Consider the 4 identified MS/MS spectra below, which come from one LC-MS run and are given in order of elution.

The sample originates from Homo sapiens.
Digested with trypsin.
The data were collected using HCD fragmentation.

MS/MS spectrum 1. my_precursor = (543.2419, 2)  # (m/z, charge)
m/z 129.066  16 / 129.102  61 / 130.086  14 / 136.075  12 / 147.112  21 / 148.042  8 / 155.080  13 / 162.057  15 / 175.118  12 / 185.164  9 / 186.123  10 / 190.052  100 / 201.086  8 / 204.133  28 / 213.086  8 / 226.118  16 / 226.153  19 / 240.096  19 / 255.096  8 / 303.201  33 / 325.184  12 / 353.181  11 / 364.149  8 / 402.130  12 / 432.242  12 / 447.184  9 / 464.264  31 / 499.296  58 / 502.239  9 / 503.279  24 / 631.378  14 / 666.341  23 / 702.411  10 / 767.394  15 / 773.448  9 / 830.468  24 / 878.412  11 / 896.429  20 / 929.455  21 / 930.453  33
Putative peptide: [Acetyl]-M[Oxidation]ETYAEVGK
Certainty: very high, 99%
Also possible: none in contention
Assignments: y1-18 (129.102); y1-17 (130.086); immonium Y (136.075); y1 (147.112); a1 (162.057); y2-18 (186.123); b1 (190.052); int AE (201.086); y2 (204.133); b2-64 (255.096); y3 (303.201); int YAE (364.149); b3-18 (402.130); y4 (432.242); y5 (503.279); y6 (666.341); y7 (767.394); y8 (896.429)

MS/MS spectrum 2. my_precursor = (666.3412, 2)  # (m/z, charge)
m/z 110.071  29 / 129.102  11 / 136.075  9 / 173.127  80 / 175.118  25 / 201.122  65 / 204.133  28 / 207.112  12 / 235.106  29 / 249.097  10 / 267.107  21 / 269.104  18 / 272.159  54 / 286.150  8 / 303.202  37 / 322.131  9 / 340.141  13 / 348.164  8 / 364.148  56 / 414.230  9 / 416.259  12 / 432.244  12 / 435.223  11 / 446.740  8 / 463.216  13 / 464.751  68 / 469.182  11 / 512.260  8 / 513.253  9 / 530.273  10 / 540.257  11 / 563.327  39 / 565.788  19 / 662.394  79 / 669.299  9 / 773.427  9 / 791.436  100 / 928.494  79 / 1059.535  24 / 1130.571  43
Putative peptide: TVAMHEVFLQR at M+1
Certainty: high, 90%
Also possible: none in contention
Assignments: immonium H (110.071); a2 (173.127); y1 (175.118); b2 (201.122); int HE-18 (249.097); int HE (267.107); int MH (269.104); b3 (272.159); y2-17 (286.150); int AMH (340.141); y3 (416.259); y7^2+ (464.751); int AMHE (469.182); a5 (512.260); y8^2+ (530.273); b5 (540.257); y4 (563.327); y9^2+ (565.788); y5 (662.394); b6 (669.299); y6-18 (773.427); y6 (791.436); y7 (928.494); y8 (1059.535); y9 (1130.571)

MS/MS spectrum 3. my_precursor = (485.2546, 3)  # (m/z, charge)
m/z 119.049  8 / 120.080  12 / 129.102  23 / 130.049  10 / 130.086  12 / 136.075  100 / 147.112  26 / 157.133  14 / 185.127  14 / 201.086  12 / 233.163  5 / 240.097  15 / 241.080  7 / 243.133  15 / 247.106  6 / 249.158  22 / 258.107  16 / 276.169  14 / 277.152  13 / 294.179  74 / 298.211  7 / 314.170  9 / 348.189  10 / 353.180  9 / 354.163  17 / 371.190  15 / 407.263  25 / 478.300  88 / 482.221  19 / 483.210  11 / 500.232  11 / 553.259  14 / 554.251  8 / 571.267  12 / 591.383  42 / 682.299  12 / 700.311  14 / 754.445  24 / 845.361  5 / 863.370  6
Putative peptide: QELEAEYLAIFK
Certainty: very high, 99%
Also possible: none in contention
Assignments: immonium F (120.080); y1-18 (129.102); y1-17 (130.086); immonium Y (136.075); y1 (147.112); int LA-28 (157.133); int LA (185.127); int EA (201.086); b2-18 (240.097); b2-17 (241.080); int EL (243.133); b2 (258.107); y2-18 (276.169); y2-17 (277.152); y2 (294.179); int LAI (298.211); int LEA (314.170); int YLA (348.189); b3-18 (353.180); b3-17 (354.163); b3 (371.190); y3 (407.263); y4 (478.300); b4-18 (482.221); b4-17 (483.210); b4 (500.232); b5-18 (553.259); b5 (571.267); y5 (591.383); b6-18 (682.299); b6 (700.311); y6 (754.445); b7-18 (845.361); b7 (863.370)

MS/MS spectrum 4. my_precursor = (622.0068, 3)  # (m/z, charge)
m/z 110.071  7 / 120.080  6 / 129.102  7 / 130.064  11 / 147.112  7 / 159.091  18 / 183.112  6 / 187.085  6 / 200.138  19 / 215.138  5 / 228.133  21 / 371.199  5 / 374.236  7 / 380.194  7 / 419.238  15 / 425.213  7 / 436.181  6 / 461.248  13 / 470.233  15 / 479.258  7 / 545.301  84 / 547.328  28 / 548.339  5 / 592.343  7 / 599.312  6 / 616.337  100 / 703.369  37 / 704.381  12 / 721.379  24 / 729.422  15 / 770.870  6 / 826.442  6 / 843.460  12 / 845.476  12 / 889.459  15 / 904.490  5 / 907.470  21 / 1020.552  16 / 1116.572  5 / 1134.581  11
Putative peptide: ELVHLEWLNLAGNNLK at M+1
Certainty: high, 90%
Also possible: none in contention
Assignments: immonium H (110.071); y1-18 (129.102); y1 (147.112); immonium W (159.091); int LN-28 (200.138); a2 (215.138); int LN (228.133); y3 (374.236); int HLE (380.194); b4-18 (461.248); b4 (479.258); y5 (545.301); b5 (592.343); y6-17 (599.312); y6 (616.337); b6-18 (703.369); b6 (721.379); y7 (729.422); y8-17 (826.442); y8 (843.460); b7-18 (889.459); b7 (907.470); b8 (1020.552); b9-18 (1116.572); b9 (1134.581)